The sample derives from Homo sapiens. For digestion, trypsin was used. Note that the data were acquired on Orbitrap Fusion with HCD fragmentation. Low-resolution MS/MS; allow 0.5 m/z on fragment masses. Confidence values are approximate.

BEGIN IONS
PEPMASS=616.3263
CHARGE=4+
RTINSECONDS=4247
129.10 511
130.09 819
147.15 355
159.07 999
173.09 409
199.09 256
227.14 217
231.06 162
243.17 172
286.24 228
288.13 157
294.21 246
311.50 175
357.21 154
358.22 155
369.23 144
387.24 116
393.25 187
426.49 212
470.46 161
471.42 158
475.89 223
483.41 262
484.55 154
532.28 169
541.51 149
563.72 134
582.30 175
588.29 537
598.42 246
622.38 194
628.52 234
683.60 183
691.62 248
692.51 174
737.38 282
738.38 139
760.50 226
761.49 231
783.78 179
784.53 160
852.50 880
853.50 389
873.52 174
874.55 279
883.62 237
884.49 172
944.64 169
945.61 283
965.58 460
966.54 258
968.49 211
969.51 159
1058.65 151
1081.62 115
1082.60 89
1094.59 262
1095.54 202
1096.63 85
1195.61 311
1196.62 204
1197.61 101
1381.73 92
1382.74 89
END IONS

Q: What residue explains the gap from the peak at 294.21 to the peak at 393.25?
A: Taking the difference yields 99.04, in agreement with valine (V), residue mass 99.07.

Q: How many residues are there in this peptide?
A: The peptide has 21 residues.

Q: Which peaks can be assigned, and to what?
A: 147.15 -> y1; 294.21 -> y2; 393.25 -> y3; 622.38 -> y5; 737.38 -> y6; 369.23 -> y6^2; 852.50 -> y7; 965.58 -> y8; 483.41 -> y8^2; 1094.59 -> y9; 1195.61 -> y10; 598.42 -> y10^2; 1381.73 -> y11; 691.62 -> y11^2; 783.78 -> y20^3; 582.30 -> b5; 1081.62 -> b10; 541.51 -> b10^2; 129.10 -> y1-H2O; 130.09 -> y1-NH3; 532.28 -> b10-H2O^2; 159.07 -> imm. W; 738.38 -> y6+i; 853.50 -> y7+i; 966.54 -> y8+i; 1082.60 -> b10+i; 1095.54 -> y9+i; 1196.62 -> y10+i; 1382.74 -> y11+i

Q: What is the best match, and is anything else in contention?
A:
- LPENKLEGTVWTEIDDTKVFK | almost certain

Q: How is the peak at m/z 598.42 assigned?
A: Ion: y10^2. m/z: 598.42. Corresponds to the last 10 residues (TEIDDTKVFK), charge 2+.

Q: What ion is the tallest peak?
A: The signal at m/z 159.07 corresponds to imm. W, namely the immonium ion of tryptophan.

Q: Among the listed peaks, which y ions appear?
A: y1, y2, y3, y5, y6, y7, y8, y9, y10, y11 and y20.

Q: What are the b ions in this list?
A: b5 and b10.